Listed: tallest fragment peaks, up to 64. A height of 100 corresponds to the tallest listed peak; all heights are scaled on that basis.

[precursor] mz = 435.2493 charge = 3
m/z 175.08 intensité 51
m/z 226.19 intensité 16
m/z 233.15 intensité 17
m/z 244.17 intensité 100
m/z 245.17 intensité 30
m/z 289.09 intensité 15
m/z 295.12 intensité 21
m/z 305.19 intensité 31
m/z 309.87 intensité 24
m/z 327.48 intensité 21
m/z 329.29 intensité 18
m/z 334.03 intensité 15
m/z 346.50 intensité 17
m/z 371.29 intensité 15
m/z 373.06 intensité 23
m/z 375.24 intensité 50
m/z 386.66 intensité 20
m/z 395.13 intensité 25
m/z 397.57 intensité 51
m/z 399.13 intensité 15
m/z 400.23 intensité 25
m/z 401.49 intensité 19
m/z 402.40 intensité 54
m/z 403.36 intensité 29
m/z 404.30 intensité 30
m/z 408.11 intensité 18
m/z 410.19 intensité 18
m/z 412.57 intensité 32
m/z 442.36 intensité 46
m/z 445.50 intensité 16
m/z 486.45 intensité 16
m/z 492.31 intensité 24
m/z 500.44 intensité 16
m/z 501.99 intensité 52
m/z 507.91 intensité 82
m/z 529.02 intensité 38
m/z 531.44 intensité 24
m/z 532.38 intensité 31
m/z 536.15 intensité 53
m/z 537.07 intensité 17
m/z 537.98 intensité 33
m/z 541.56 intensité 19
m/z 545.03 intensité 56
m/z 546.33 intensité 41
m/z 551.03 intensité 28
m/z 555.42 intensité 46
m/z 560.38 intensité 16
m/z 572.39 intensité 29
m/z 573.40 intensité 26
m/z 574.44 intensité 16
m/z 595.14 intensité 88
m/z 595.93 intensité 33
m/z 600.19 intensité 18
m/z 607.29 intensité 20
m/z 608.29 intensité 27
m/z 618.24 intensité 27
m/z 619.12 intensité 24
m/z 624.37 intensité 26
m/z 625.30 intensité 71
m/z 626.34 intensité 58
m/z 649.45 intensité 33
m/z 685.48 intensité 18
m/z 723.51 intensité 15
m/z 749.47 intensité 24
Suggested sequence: KSLLIGC(cam)QVTGK
Match probability: 99%
Monoisotopic mass: 1302.7330 Da; Precursor mass error: -5.3 ppm; Order not fixed by the main ion series: K1-S2, G6-C7, G11-K12
Annotated peaks:
ion	m/z
y(10)^2	545.03
y(7)^2	375.24
b(5)	555.42
b(4)	442.36
y(5)	532.38
y(3)	305.19
y(4)	404.30
b(10)^2	551.03
y(7)	749.47
b(3)	329.29
b(9)^2	500.44

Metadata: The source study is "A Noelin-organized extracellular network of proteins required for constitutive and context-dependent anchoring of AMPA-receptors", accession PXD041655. The study covers Mus musculus and Rattus norvegicus. Recorded for this sample: method: Orbitrap Elite, nanoLC-MS/MS, CID top-10, positive; genotype: wild type; treatment: affinity purification with anti-GluA1-4 antibody mix. Enzyme: trypsin. Fragmentation was carried out by CID. Fragment m/z values are accurate only to about 0.5.